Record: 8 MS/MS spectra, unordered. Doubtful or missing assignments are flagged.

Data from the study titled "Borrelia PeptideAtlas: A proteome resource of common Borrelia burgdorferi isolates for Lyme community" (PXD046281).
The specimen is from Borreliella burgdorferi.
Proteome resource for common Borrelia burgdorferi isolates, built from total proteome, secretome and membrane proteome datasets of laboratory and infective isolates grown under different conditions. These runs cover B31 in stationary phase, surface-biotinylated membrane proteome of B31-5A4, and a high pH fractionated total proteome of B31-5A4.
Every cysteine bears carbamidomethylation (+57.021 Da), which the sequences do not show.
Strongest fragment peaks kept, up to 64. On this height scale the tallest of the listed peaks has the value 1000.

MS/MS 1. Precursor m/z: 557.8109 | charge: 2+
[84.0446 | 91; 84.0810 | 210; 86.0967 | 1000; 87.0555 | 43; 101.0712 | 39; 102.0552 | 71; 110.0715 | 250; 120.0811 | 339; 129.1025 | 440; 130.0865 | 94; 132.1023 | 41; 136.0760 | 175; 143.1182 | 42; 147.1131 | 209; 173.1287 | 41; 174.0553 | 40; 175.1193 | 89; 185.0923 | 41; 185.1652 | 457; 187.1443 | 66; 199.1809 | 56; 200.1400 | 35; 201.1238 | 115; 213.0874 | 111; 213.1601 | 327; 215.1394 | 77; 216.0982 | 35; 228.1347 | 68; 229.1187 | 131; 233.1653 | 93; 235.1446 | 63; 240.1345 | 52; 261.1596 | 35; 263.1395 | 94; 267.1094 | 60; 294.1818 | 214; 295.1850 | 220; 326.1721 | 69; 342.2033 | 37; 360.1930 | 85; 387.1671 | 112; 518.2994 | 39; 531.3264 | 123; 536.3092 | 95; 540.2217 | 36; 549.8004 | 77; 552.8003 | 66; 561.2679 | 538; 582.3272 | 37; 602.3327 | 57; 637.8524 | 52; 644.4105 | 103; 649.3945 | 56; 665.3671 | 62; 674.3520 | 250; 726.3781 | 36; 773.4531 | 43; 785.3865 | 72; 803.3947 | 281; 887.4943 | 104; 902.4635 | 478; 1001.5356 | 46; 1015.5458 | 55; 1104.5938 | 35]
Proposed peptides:
1) VIN(deam)IGNNNKK 0.90
Elemental formula: C47H83N15O16 | Bond coverage: 5 of 9 | Neutral mass: 1113.607 Da
Fragment annotation:
[84.0446 | 91 = unassigned; 84.0810 | 210 = imm K-NH3; 86.0967 | 1000 = imm L/I; 87.0555 | 43 = imm N; 101.0712 | 39 = unassigned; 102.0552 | 71 = unassigned; 110.0715 | 250 = unassigned; 120.0811 | 339 = unassigned; 129.1025 | 440 = y1-H2O+; 130.0865 | 94 = y1-NH3+; 132.1023 | 41 = unassigned; 136.0760 | 175 = unassigned; 143.1182 | 42 = unassigned; 147.1131 | 209 = y1+; 173.1287 | 41 = unassigned; 174.0553 | 40 = unassigned; 175.1193 | 89 = unassigned; 185.0923 | 41 = unassigned; 185.1652 | 457 = a2+; 187.1443 | 66 = unassigned; 199.1809 | 56 = unassigned; 200.1400 | 35 = unassigned; 201.1238 | 115 = unassigned; 213.0874 | 111 = unassigned; 213.1601 | 327 = b2+; 215.1394 | 77 = unassigned; 216.0982 | 35 = unassigned; 228.1347 | 68 = unassigned; 229.1187 | 131 = unassigned; 233.1653 | 93 = unassigned; 235.1446 | 63 = unassigned; 240.1345 | 52 = unassigned; 261.1596 | 35 = unassigned; 263.1395 | 94 = unassigned; 267.1094 | 60 = unassigned; 294.1818 | 214 = unassigned; 295.1850 | 220 = unassigned; 326.1721 | 69 = unassigned; 342.2033 | 37 = int IN(deam)I; 360.1930 | 85 = unassigned; 387.1671 | 112 = unassigned; 518.2994 | 39 = unassigned; 531.3264 | 123 = unassigned; 536.3092 | 95 = unassigned; 540.2217 | 36 = unassigned; 549.8004 | 77 = unassigned; 552.8003 | 66 = unassigned; 561.2679 | 538 = unassigned; 582.3272 | 37 = unassigned; 602.3327 | 57 = unassigned; 637.8524 | 52 = unassigned; 644.4105 | 103 = unassigned; 649.3945 | 56 = unassigned; 665.3671 | 62 = unassigned; 674.3520 | 250 = y6+; 726.3781 | 36 = b7+; 773.4531 | 43 = unassigned; 785.3865 | 72 = unassigned; 803.3947 | 281 = unassigned; 887.4943 | 104 = unassigned; 902.4635 | 478 = y8+; 1001.5356 | 46 = unassigned; 1015.5458 | 55 = y9+; 1104.5938 | 35 = unassigned]

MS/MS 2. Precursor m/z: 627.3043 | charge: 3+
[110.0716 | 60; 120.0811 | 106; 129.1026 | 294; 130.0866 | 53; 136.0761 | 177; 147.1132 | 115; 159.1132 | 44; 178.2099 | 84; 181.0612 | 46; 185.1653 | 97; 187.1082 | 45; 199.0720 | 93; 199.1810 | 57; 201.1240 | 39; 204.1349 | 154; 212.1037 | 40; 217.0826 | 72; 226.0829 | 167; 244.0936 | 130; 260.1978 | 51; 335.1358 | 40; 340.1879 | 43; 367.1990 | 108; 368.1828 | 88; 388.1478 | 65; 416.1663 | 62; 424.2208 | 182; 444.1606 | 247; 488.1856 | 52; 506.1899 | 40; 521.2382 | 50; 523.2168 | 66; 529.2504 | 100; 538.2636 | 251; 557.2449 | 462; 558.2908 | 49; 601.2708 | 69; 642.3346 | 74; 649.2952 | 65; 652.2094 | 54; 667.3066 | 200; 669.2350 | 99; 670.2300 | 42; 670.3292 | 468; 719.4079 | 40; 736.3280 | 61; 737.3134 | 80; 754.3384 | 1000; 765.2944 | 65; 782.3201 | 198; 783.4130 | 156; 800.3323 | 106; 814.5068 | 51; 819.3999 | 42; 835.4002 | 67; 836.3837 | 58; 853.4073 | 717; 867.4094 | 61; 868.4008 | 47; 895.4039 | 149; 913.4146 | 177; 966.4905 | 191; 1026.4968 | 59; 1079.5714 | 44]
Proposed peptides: unassigned
Neutral mass: 1878.891 Da

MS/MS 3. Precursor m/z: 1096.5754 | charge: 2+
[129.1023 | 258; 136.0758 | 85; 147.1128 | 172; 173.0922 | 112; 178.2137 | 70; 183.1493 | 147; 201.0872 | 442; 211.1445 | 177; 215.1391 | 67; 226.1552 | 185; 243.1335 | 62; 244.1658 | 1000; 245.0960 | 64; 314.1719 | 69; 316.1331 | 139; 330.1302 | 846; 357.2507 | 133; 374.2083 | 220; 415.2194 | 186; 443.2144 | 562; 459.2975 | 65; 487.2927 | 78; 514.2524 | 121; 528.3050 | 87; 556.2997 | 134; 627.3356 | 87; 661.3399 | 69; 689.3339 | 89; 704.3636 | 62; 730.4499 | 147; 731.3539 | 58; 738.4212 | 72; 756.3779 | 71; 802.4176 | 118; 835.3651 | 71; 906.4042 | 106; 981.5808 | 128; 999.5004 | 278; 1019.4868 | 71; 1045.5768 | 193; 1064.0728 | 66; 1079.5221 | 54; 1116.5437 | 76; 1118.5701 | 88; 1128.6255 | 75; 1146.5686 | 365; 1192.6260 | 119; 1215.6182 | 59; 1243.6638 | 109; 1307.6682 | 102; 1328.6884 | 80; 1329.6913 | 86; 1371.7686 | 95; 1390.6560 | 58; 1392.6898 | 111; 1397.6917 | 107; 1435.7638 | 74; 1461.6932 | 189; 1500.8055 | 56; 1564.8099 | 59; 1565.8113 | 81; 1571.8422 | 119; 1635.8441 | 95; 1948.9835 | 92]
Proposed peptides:
1) AEEIIAEKDFPM(ox)APLYIPK picked at isotope +1 0.99
Elemental formula: C102H159N21O30S | Bond coverage: 14 of 18 | Neutral mass: 2191.136 Da (M+1 peak)
Fragment annotation:
[129.1023 | 258 = y1-H2O+; 136.0758 | 85 = imm Y; 147.1128 | 172 = y1+; 173.0922 | 112 = a2+; 178.2137 | 70 = unassigned; 183.1493 | 147 = int PL-CO; 201.0872 | 442 = b2+; 211.1445 | 177 = int PL; 215.1391 | 67 = int EI-CO; 226.1552 | 185 = y2-H2O+; 243.1335 | 62 = int EI; 244.1658 | 1000 = y2+; 245.0960 | 64 = int PM(ox); 314.1719 | 69 = int IAE; 316.1331 | 139 = int PM(ox)A; 330.1302 | 846 = b3+; 357.2507 | 133 = y3+; 374.2083 | 220 = int PLY; 415.2194 | 186 = a4+; 443.2144 | 562 = b4+; 459.2975 | 65 = unassigned; 487.2927 | 78 = int PLYI; 514.2524 | 121 = unassigned; 528.3050 | 87 = a5+; 556.2997 | 134 = b5+; 627.3356 | 87 = b6+; 661.3399 | 69 = unassigned; 689.3339 | 89 = int PM(ox)APLY; 704.3636 | 62 = unassigned; 730.4499 | 147 = y6+; 731.3539 | 58 = b13++; 738.4212 | 72 = unassigned; 756.3779 | 71 = b7+; 802.4176 | 118 = unassigned; 835.3651 | 71 = unassigned; 906.4042 | 106 = unassigned; 981.5808 | 128 = y9-CH4SO+; 999.5004 | 278 = b9+; 1019.4868 | 71 = unassigned; 1045.5768 | 193 = y9+; 1064.0728 | 66 = precursor-CH4SO++; 1079.5221 | 54 = unassigned; 1116.5437 | 76 = unassigned; 1118.5701 | 88 = a10+; 1128.6255 | 75 = unassigned; 1146.5686 | 365 = b10+; 1192.6260 | 119 = unassigned; 1215.6182 | 59 = unassigned; 1243.6638 | 109 = y11-CH4SO+; 1307.6682 | 102 = y11+; 1328.6884 | 80 = unassigned; 1329.6913 | 86 = unassigned; 1371.7686 | 95 = y12-CH4SO+; 1390.6560 | 58 = b12+; 1392.6898 | 111 = unassigned; 1397.6917 | 107 = b13-CH4SO+; 1435.7638 | 74 = y12+; 1461.6932 | 189 = b13+; 1500.8055 | 56 = y13-CH4SO+; 1564.8099 | 59 = y13+; 1565.8113 | 81 = y13+ isotope; 1571.8422 | 119 = y14-CH4SO+; 1635.8441 | 95 = y14+; 1948.9835 | 92 = unassigned]

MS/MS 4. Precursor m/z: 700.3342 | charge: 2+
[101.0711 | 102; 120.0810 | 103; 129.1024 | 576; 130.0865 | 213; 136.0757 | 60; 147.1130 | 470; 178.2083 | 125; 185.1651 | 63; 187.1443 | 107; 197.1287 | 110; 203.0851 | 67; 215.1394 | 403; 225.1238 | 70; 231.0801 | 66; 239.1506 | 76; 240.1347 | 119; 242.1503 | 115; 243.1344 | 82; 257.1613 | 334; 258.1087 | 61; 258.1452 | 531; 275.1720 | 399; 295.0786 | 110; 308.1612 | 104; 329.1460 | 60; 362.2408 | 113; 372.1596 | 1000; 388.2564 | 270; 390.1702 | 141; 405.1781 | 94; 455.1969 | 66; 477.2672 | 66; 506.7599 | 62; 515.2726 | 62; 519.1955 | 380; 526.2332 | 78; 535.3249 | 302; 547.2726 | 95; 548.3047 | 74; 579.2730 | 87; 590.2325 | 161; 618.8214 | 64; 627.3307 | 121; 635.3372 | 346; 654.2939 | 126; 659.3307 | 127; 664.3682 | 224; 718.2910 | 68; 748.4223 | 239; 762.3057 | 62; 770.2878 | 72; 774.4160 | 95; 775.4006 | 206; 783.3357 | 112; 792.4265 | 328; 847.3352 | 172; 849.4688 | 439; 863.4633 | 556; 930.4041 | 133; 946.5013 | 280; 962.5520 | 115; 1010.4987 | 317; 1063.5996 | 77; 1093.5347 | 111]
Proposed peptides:
1) ELM(ox)M(ox)AQEFIQK 0.99
Elemental formula: C60H98N14O20S2 | Bond coverage: 9 of 10 | Neutral mass: 1398.654 Da
Fragment annotation:
[101.0711 | 102 = imm Q; 120.0810 | 103 = imm F; 129.1024 | 576 = y1-H2O+; 130.0865 | 213 = y1-NH3+; 136.0757 | 60 = unassigned; 147.1130 | 470 = y1+; 178.2083 | 125 = unassigned; 185.1651 | 63 = unassigned; 187.1443 | 107 = unassigned; 197.1287 | 110 = unassigned; 203.0851 | 67 = unassigned; 215.1394 | 403 = a2+; 225.1238 | 70 = b2-H2O+; 231.0801 | 66 = unassigned; 239.1506 | 76 = unassigned; 240.1347 | 119 = unassigned; 242.1503 | 115 = int IQ; 243.1344 | 82 = b2+; 257.1613 | 334 = y2-H2O+; 258.1087 | 61 = int QE; 258.1452 | 531 = y2-NH3+; 275.1720 | 399 = y2+; 295.0786 | 110 = int M(ox)M(ox); 308.1612 | 104 = unassigned; 329.1460 | 60 = int AQE; 362.2408 | 113 = unassigned; 372.1596 | 1000 = b3-H2O+; 388.2564 | 270 = y3+; 390.1702 | 141 = b3+; 405.1781 | 94 = int QEF; 455.1969 | 66 = unassigned; 477.2672 | 66 = unassigned; 506.7599 | 62 = unassigned; 515.2726 | 62 = unassigned; 519.1955 | 380 = b4-H2O+; 526.2332 | 78 = unassigned; 535.3249 | 302 = y4+; 547.2726 | 95 = y9-CH4SO++; 548.3047 | 74 = unassigned; 579.2730 | 87 = y9++; 590.2325 | 161 = b5-H2O+; 618.8214 | 64 = unassigned; 627.3307 | 121 = unassigned; 635.3372 | 346 = unassigned; 654.2939 | 126 = unassigned; 659.3307 | 127 = unassigned; 664.3682 | 224 = y5+; 718.2910 | 68 = b6-H2O+; 748.4223 | 239 = unassigned; 762.3057 | 62 = unassigned; 770.2878 | 72 = unassigned; 774.4160 | 95 = y6-H2O+; 775.4006 | 206 = y6-NH3+; 783.3357 | 112 = unassigned; 792.4265 | 328 = y6+; 847.3352 | 172 = b7-H2O+; 849.4688 | 439 = unassigned; 863.4633 | 556 = y7+; 930.4041 | 133 = unassigned; 946.5013 | 280 = y8-CH4SO+; 962.5520 | 115 = unassigned; 1010.4987 | 317 = y8+; 1063.5996 | 77 = unassigned; 1093.5347 | 111 = y9-CH4SO+]

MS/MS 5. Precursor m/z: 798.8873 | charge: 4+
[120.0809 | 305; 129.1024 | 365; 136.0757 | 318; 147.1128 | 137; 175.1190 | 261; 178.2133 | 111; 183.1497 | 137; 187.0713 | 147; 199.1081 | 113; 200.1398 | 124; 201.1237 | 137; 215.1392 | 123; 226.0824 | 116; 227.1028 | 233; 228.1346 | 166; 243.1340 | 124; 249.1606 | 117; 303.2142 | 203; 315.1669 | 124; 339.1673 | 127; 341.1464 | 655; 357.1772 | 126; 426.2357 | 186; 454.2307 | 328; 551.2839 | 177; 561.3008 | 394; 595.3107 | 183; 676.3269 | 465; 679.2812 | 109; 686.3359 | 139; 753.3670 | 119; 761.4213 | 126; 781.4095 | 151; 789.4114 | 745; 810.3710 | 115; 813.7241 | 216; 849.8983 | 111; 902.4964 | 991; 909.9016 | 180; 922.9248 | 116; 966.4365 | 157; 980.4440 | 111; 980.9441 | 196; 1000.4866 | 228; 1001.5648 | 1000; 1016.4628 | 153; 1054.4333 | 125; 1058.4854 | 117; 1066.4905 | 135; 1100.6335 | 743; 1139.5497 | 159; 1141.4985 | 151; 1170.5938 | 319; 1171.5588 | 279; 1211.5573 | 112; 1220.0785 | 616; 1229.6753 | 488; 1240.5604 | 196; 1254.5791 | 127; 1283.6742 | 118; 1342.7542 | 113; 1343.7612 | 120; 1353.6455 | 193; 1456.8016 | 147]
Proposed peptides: not identified
Neutral mass: 3191.520 Da

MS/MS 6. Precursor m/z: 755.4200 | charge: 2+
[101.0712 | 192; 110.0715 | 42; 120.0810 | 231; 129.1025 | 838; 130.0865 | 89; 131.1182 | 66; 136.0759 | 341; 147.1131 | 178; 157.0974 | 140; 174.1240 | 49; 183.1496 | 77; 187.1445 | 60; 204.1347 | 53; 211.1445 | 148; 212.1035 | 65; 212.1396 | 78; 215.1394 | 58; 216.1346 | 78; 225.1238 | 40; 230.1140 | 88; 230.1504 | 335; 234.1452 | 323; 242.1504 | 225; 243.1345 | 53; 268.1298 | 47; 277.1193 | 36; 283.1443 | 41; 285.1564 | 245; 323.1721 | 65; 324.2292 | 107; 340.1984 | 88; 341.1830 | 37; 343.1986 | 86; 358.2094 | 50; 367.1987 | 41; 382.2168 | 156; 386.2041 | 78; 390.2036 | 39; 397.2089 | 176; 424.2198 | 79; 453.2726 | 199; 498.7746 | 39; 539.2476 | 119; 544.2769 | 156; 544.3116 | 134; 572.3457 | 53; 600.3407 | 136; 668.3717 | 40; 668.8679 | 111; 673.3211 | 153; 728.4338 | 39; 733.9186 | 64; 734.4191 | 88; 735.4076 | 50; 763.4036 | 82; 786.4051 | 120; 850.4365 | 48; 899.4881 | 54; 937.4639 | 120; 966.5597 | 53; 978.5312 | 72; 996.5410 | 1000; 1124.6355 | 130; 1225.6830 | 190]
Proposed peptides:
1) (ac)-LQTKPLIEFYSK picked at isotope +1 0.65
2) (ac)-LQ(deam)TKPLIEFYSK 0.25
The 1 Da shift has two readings: isotope or deamidation.
Neutral mass: 1508.825 Da (M+1 peak)
Fragment annotation, taking the likeliest candidate:
[101.0712 | 192 = imm Q; 110.0715 | 42 = unassigned; 120.0810 | 231 = imm F; 129.1025 | 838 = y1-H2O+; 130.0865 | 89 = y1-NH3+; 131.1182 | 66 = unassigned; 136.0759 | 341 = imm Y; 147.1131 | 178 = y1+; 157.0974 | 140 = unassigned; 174.1240 | 49 = unassigned; 183.1496 | 77 = int PL-CO; 187.1445 | 60 = unassigned; 204.1347 | 53 = unassigned; 211.1445 | 148 = int PL; 212.1035 | 65 = int QT-H2O; 212.1396 | 78 = int TK-H2O; 215.1394 | 58 = int IE-CO; 216.1346 | 78 = y2-H2O+; 225.1238 | 40 = int IE-H2O; 230.1140 | 88 = int QT; 230.1504 | 335 = int TK; 234.1452 | 323 = y2+; 242.1504 | 225 = unassigned; 243.1345 | 53 = int IE; 268.1298 | 47 = unassigned; 277.1193 | 36 = int EF; 283.1443 | 41 = unassigned; 285.1564 | 245 = unassigned; 323.1721 | 65 = unassigned; 324.2292 | 107 = int PLI; 340.1984 | 88 = int QTK-H2O; 341.1830 | 37 = unassigned; 343.1986 | 86 = unassigned; 358.2094 | 50 = int QTK; 367.1987 | 41 = b3-H2O+; 382.2168 | 156 = unassigned; 386.2041 | 78 = unassigned; 390.2036 | 39 = int IEF; 397.2089 | 176 = y3+; 424.2198 | 79 = unassigned; 453.2726 | 199 = int PLIE; 498.7746 | 39 = y8++; 539.2476 | 119 = unassigned; 544.2769 | 156 = y4+; 544.3116 | 134 = unassigned; 572.3457 | 53 = unassigned; 600.3407 | 136 = int PLIEF; 668.3717 | 40 = y11-H2O++; 668.8679 | 111 = y11-NH3++; 673.3211 | 153 = y5+; 728.4338 | 39 = unassigned; 733.9186 | 64 = unassigned; 734.4191 | 88 = unassigned; 735.4076 | 50 = unassigned; 763.4036 | 82 = int PLIEFY; 786.4051 | 120 = y6+; 850.4365 | 48 = unassigned; 899.4881 | 54 = y7+; 937.4639 | 120 = unassigned; 966.5597 | 53 = unassigned; 978.5312 | 72 = y8-H2O+; 996.5410 | 1000 = y8+; 1124.6355 | 130 = y9+; 1225.6830 | 190 = y10+]

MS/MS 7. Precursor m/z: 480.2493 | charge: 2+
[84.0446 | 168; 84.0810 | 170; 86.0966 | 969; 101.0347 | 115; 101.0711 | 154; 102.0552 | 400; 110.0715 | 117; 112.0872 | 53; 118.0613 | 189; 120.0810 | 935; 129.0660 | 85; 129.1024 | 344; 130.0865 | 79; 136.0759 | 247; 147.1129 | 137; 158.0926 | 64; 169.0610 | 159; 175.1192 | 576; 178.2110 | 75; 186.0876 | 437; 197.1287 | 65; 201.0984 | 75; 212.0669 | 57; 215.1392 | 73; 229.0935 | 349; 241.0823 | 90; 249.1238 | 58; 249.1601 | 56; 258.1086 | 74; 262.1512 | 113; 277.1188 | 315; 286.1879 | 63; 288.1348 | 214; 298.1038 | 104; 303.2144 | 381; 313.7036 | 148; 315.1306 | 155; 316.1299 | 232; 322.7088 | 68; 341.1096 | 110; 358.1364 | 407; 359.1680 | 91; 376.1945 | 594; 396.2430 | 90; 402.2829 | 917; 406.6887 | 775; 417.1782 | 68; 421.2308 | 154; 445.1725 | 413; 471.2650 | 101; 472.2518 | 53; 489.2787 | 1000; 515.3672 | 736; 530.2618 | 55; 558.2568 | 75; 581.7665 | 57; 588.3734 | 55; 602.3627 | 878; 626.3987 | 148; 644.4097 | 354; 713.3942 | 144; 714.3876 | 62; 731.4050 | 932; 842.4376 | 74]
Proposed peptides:
1) (ac)-GQ(deam)ELINSR 0.60
2) (ac)-GQELINSR picked at isotope +1 0.30
The 1 Da shift has two readings: isotope or deamidation.
Neutral mass: 958.484 Da
Fragment annotation, taking the likeliest candidate:
[84.0446 | 168 = imm E-H2O; 84.0810 | 170 = unassigned; 86.0966 | 969 = imm L/I; 101.0347 | 115 = unassigned; 101.0711 | 154 = unassigned; 102.0552 | 400 = imm E; 110.0715 | 117 = unassigned; 112.0872 | 53 = imm R-NH3; 118.0613 | 189 = unassigned; 120.0810 | 935 = unassigned; 129.0660 | 85 = unassigned; 129.1024 | 344 = unassigned; 130.0865 | 79 = unassigned; 136.0759 | 247 = unassigned; 147.1129 | 137 = unassigned; 158.0926 | 64 = y1-NH3+; 169.0610 | 159 = unassigned; 175.1192 | 576 = y1+; 178.2110 | 75 = unassigned; 186.0876 | 437 = unassigned; 197.1287 | 65 = unassigned; 201.0984 | 75 = unassigned; 212.0669 | 57 = unassigned; 215.1392 | 73 = unassigned; 229.0935 | 349 = unassigned; 241.0823 | 90 = unassigned; 249.1238 | 58 = unassigned; 249.1601 | 56 = unassigned; 258.1086 | 74 = unassigned; 262.1512 | 113 = y2+; 277.1188 | 315 = unassigned; 286.1879 | 63 = unassigned; 288.1348 | 214 = unassigned; 298.1038 | 104 = unassigned; 303.2144 | 381 = unassigned; 313.7036 | 148 = unassigned; 315.1306 | 155 = unassigned; 316.1299 | 232 = unassigned; 322.7088 | 68 = unassigned; 341.1096 | 110 = unassigned; 358.1364 | 407 = unassigned; 359.1680 | 91 = y3-NH3+; 376.1945 | 594 = y3+; 396.2430 | 90 = unassigned; 402.2829 | 917 = unassigned; 406.6887 | 775 = unassigned; 417.1782 | 68 = unassigned; 421.2308 | 154 = unassigned; 445.1725 | 413 = unassigned; 471.2650 | 101 = y4-H2O+; 472.2518 | 53 = y4-NH3+; 489.2787 | 1000 = y4+; 515.3672 | 736 = unassigned; 530.2618 | 55 = unassigned; 558.2568 | 75 = unassigned; 581.7665 | 57 = unassigned; 588.3734 | 55 = unassigned; 602.3627 | 878 = y5+; 626.3987 | 148 = unassigned; 644.4097 | 354 = unassigned; 713.3942 | 144 = y6-H2O+; 714.3876 | 62 = y6-H2O+ isotope; 731.4050 | 932 = y6+; 842.4376 | 74 = y7-H2O+]

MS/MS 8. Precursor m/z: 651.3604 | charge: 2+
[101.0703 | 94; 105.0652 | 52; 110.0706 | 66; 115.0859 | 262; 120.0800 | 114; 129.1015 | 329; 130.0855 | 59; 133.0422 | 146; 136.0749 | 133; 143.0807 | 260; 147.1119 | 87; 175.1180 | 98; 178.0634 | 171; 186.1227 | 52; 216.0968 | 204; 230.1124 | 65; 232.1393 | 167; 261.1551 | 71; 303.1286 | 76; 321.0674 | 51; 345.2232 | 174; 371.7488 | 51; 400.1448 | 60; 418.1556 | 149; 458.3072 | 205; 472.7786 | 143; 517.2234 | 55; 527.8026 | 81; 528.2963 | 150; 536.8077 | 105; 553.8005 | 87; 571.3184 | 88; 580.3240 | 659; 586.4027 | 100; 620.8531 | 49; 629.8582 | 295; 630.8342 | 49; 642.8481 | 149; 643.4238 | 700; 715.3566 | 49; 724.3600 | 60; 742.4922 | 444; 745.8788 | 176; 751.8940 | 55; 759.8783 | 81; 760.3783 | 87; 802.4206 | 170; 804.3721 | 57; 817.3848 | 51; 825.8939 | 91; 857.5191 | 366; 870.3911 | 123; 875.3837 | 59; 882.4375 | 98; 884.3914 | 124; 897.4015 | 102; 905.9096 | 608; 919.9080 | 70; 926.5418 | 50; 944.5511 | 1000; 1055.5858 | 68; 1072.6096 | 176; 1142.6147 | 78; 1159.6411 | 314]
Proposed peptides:
1) (ac)-VSQSDVGKIIGR picked at isotope +1 0.90
Elemental formula: C55H97N17O19 | Bond coverage: 11 of 11 | Neutral mass: 1300.706 Da (M+1 peak)
Fragment annotation:
[101.0703 | 94 = imm Q; 105.0652 | 52 = unassigned; 110.0706 | 66 = unassigned; 115.0859 | 262 = unassigned; 120.0800 | 114 = unassigned; 129.1015 | 329 = unassigned; 130.0855 | 59 = unassigned; 133.0422 | 146 = unassigned; 136.0749 | 133 = unassigned; 143.0807 | 260 = unassigned; 147.1119 | 87 = unassigned; 175.1180 | 98 = y1+; 178.0634 | 171 = unassigned; 186.1227 | 52 = int GK; 216.0968 | 204 = int SQ; 230.1124 | 65 = unassigned; 232.1393 | 167 = y2+; 261.1551 | 71 = unassigned; 303.1286 | 76 = int SQS; 321.0674 | 51 = unassigned; 345.2232 | 174 = y3+; 371.7488 | 51 = y7++; 400.1448 | 60 = unassigned; 418.1556 | 149 = int SQSD; 458.3072 | 205 = y4+; 472.7786 | 143 = y9++; 517.2234 | 55 = unassigned; 527.8026 | 81 = y10-H2O++; 528.2963 | 150 = y10-NH3++; 536.8077 | 105 = y10++; 553.8005 | 87 = unassigned; 571.3184 | 88 = y11-H2O++; 580.3240 | 659 = y11++; 586.4027 | 100 = y5+; 620.8531 | 49 = unassigned; 629.8582 | 295 = unassigned; 630.8342 | 49 = unassigned; 642.8481 | 149 = unassigned; 643.4238 | 700 = y6+; 715.3566 | 49 = unassigned; 724.3600 | 60 = unassigned; 742.4922 | 444 = y7+; 745.8788 | 176 = unassigned; 751.8940 | 55 = unassigned; 759.8783 | 81 = unassigned; 760.3783 | 87 = unassigned; 802.4206 | 170 = unassigned; 804.3721 | 57 = unassigned; 817.3848 | 51 = unassigned; 825.8939 | 91 = unassigned; 857.5191 | 366 = y8+; 870.3911 | 123 = unassigned; 875.3837 | 59 = unassigned; 882.4375 | 98 = unassigned; 884.3914 | 124 = unassigned; 897.4015 | 102 = unassigned; 905.9096 | 608 = unassigned; 919.9080 | 70 = unassigned; 926.5418 | 50 = y9-H2O+; 944.5511 | 1000 = y9+; 1055.5858 | 68 = y10-NH3+; 1072.6096 | 176 = y10+; 1142.6147 | 78 = y11-NH3+; 1159.6411 | 314 = y11+]